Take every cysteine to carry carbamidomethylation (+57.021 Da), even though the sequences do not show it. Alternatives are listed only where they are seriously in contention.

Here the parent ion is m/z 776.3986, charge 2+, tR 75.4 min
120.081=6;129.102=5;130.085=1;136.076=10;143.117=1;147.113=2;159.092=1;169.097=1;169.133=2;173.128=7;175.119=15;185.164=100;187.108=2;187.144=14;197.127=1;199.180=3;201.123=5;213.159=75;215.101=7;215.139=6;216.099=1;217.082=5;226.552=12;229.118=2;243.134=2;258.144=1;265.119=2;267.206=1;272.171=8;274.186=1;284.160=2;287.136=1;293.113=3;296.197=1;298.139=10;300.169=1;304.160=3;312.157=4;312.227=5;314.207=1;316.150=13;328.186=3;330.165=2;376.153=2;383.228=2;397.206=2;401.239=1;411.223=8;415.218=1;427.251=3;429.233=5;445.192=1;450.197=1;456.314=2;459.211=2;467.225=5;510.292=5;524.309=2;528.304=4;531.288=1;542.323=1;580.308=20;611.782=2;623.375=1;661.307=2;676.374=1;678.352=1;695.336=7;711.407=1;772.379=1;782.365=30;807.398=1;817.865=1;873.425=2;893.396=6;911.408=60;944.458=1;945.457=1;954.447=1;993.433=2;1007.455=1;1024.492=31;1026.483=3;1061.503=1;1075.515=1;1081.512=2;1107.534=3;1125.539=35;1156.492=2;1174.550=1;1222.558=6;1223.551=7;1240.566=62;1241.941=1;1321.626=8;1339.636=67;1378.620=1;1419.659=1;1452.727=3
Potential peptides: {"VIVDTIESDLYER": 0.99}
Mods: none
Chemical formula: C68H110N16O25
Calculated mass: 1550.7828 Da
Explained intensity: 86%
Cleavages seen: 12 of 12
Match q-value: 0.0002
Species: Fervidobacterium pennivorans
Neutral mass: 1550.783 Da
Residues whose order the peaks leave open: none
Labelled peaks:
ion	m/z
a2	185.164
b2	213.159
y11	1339.636
y10	1240.566
y7	911.408
y9	1125.539
y8	1024.492
y6	782.365
y4	580.308
y1	175.119
int TI-CO	187.144
int VDT	316.150
immonium Y	136.076
int VDT-H2O	298.139
y11-H2O	1321.626
int VD	215.101
y5	695.336
y10-NH3	1223.551
y7-H2O	893.396
int TI	215.139
y10-H2O	1222.558
y3	467.225
int DL-CO	201.123
b3	312.227
b5-H2O	510.292
int IVDT	429.233
int DT	217.082
b5	528.304
int DTI-H2O	312.157
int IVD	328.186
y2	304.160
y12	1452.727
int YE	293.113
b4	427.251
y9-H2O	1107.534
int VD-CO	187.108
int DL	229.118
int IE	243.134
int YE-CO	265.119
int DTIE	459.211
int DTI	330.165
y10-H2O++	611.782
int TI-H2O	197.127
y3-NH3	450.197
int IESD	445.192
b6-H2O	623.375
y2-NH3	287.136

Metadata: The biological material was derived from Fervidobacterium pennivorans DSM 9078. Sample conditions: strain: DSM 9078; genome: CP003260. Proteins were digested with trypsin. Acquisition was done on Orbitrap Exploris 480.